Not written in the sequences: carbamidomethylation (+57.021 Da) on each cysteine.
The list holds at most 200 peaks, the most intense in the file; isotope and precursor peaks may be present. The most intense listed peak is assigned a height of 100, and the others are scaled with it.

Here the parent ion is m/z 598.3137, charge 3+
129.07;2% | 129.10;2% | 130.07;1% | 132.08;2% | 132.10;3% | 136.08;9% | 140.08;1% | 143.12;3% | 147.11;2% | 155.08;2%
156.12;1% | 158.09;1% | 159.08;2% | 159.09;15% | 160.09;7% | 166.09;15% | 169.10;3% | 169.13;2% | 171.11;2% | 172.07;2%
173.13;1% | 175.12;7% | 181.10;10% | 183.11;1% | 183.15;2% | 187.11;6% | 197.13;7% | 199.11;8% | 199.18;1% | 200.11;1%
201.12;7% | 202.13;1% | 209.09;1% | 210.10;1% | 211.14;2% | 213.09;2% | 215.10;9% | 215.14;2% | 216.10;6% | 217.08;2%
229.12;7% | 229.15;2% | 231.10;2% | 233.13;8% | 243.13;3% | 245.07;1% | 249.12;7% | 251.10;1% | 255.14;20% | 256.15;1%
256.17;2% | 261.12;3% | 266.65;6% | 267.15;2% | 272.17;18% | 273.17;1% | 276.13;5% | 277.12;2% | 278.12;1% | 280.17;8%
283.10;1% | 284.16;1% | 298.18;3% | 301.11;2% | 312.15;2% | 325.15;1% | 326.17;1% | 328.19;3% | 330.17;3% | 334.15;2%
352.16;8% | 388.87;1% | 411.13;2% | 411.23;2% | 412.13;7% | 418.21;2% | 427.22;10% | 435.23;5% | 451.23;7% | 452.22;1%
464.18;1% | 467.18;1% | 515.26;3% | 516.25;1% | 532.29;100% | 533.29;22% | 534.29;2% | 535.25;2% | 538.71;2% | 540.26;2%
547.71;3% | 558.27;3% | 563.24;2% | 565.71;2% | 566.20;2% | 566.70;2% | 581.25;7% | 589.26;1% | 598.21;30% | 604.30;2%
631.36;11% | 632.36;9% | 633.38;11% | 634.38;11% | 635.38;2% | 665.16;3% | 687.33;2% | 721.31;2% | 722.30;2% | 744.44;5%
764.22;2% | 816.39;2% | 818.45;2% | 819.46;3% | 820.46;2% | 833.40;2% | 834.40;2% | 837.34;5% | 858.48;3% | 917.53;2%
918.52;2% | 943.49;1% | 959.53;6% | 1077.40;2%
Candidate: VDLTEFQTNLVPYPR at M+1 (confidence 0.90)
Modified residues: none; Formula: C82H126N20O25; Explained intensity: 54%; Backbone bonds with an ion: 11 of 14; Neutral mass: 1791.919 Da (M+1 peak); Order not fixed by the main ion series: V1-D2, T4-E5, F6-Q7
Peak assignments: 136.08 imm(Y); 158.09 y(1)-NH3; 169.13 int(VP-CO); 175.12 y(1); 187.11 a(2); 197.13 int(VP); 201.12 int(DL-CO); 202.13 int(DL-CO) 13C; 213.09 int(TE-H2O); 215.10 b(2); 215.14 int(LT); 216.10 int(TN); 229.12 int(DL); 231.10 int(TE); 233.13 int(PY-CO); 249.12 int(EF-CO); 255.14 y(2)-NH3; 256.15 y(2)-NH3 13C; 261.12 int(PY); 266.65 y(4)^2; 267.15 y(4)^2 13C; 272.17 y(2); 273.17 y(2) 13C; 276.13 int(FQ); 277.12 int(EF); 312.15 int(DLT-H2O); 328.19 b(3); 330.17 int(DLT); 411.23 b(4)-H2O; 418.21 y(3)-NH3; 435.23 y(3); 515.26 y(4)-NH3; 532.29 y(4); 533.29 y(4) 13C; 534.29 y(4) 13C2; 540.26 b(5)-H2O; 558.27 b(5); 631.36 y(5); 632.36 y(5) 13C; 687.33 b(6)-H2O; 744.44 y(6); 833.40 b(7); 834.40 b(7) 13C; 858.48 y(7); 959.53 y(8)

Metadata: This one is from Homo sapiens. The sample: clinical group: rheumatoid arthritis; material: CD14+ monocytes; treatment: tocilizumab; time: 4 months; method: LC-MS/MS Q Exactive. Fragmentation used: HCD.